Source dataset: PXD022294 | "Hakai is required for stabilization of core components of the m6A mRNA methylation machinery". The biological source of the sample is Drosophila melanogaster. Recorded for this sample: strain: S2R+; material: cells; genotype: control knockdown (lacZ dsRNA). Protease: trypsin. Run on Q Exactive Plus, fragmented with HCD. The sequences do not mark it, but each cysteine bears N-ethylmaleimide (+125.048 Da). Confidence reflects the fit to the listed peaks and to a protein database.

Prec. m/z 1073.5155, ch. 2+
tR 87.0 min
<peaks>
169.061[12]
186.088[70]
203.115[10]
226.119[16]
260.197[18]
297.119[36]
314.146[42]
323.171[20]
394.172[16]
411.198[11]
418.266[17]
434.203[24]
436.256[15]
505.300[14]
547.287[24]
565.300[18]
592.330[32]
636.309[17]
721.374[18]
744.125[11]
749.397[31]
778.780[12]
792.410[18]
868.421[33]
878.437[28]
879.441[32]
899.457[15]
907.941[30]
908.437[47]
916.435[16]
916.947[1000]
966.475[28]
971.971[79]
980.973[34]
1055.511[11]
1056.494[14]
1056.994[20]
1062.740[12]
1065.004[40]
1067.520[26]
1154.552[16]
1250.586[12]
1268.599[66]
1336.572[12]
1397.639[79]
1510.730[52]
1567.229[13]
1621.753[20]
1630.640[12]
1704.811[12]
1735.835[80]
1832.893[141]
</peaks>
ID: GQQPPQLENSTSSAESSSALK (secure, 99%)
Mods: none
Intensity explained: 91%
Bonds covered: 16 of 20
Residues the ladder does not order: G1-Q2, P5-Q6, S18-A19, L20-K21
Peak labels:
  169.06 b2-NH3+
  186.09 b2+
  226.12 int QP
  260.20 y2+
  297.12 b3-NH3+
  314.15 b3+
  323.17 int QPP
  394.17 b4-NH3+
  411.20 b4+
  418.27 y4+
  436.26 int PPQL
  505.30 y5+
  565.30 int PPQLE
  592.33 y6+
  636.31 b6+
  721.37 y7+
  749.40 b7+
  792.41 y8+
  868.42 y17++
  878.44 b8+
  879.44 y9+
  907.94 y18-H2O++
  908.44 y18-NH3++
  916.95 y18++
  966.48 y10+
  971.97 y19-H2O++
  980.97 y19++
  1065.00 parent-NH3++
  1067.52 y11+
  1154.55 y12+
  1268.60 y13+
  1397.64 y14+
  1510.73 y15+
  1621.75 y16-NH3+
  1735.84 y17+
  1832.89 y18+